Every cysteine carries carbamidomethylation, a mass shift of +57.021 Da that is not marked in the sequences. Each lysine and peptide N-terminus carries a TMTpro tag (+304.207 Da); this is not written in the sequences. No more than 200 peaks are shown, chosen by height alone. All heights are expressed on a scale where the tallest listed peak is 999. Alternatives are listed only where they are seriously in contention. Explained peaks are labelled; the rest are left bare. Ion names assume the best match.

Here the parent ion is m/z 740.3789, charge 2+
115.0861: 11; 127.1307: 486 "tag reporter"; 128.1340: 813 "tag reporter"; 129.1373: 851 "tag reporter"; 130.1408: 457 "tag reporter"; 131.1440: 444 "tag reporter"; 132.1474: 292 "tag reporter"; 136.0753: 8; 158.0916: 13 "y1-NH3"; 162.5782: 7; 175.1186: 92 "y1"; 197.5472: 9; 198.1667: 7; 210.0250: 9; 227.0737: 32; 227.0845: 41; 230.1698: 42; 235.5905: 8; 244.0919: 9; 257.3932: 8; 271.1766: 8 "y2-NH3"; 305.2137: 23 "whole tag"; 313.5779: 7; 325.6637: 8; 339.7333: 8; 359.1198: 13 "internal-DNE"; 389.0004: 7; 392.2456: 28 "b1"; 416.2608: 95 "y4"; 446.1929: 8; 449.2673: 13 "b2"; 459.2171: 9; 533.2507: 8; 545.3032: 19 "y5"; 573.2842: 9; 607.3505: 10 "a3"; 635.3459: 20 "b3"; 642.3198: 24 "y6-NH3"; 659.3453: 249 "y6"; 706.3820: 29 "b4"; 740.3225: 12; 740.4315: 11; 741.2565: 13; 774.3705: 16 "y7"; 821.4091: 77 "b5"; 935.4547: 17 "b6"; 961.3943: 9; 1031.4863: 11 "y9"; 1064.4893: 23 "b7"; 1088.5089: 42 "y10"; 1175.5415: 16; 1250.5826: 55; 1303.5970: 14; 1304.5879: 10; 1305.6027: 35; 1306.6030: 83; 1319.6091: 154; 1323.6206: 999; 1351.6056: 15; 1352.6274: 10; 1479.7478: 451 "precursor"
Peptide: SGWADNEAGLR
Confidence: very high
Could also be: none in contention
PTMs: only the fixed ones
Formula: C57[13C]7H99N17[15N]2O21
Precursor mass error: -0.4 ppm
Explained intensity: 73%
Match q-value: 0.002
Order not shown by the fragments: A8-L10

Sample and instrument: Proteolysis was carried out with trypsin. Instrument for these spectra: Orbitrap Exploris 480. These are deconvoluted peaks, so an ion of higher charge, the precursor included, can appear at its 1+ m/z.